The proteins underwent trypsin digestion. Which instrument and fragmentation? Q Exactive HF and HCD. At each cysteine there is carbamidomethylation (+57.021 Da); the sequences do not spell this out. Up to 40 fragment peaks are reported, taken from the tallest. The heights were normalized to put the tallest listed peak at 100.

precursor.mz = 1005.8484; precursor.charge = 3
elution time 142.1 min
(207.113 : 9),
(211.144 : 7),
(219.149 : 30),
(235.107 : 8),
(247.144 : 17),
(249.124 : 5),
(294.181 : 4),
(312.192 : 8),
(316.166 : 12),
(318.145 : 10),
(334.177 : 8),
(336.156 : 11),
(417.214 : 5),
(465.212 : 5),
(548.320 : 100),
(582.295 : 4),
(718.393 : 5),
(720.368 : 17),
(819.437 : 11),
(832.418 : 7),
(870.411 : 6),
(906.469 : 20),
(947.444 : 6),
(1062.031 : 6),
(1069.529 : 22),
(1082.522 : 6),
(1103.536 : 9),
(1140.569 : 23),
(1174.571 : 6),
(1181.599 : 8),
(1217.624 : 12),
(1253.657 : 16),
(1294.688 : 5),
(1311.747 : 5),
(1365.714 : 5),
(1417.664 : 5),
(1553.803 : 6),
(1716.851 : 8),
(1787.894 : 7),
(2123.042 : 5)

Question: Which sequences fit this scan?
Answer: FVSFTPLTPTHAYSNVLAYSVGDPIYR (99%)

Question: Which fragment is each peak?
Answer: y4 (548.320), y6 (720.368), y7 (819.437), y8 (906.469), y9 (1069.529), y10 (1140.569), y11 (1253.657), y14 (1553.803), y15 (1716.851), y16 (1787.894), y19 (2123.042), y19++ (1062.031), y22++ (1217.624), b2 (247.144), b3 (334.177), b5 (582.295), b3-H2O (316.166), a2 (219.149), internal SF-CO (207.113), internal PL (211.144), internal SF (235.107), internal FT (249.124), internal TPL-H2O (294.181), internal TPL (312.192), internal SFT-H2O (318.145), internal SFT (336.156)

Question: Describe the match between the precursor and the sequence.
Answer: A theoretical m/z of 1005.8465 puts the error at +1.8 ppm.

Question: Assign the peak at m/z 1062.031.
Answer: The ion y19++ accounts for m/z 1062.031: the last 19 residues (PTHAYSNVLAYSVGDPIYR), charge 2+.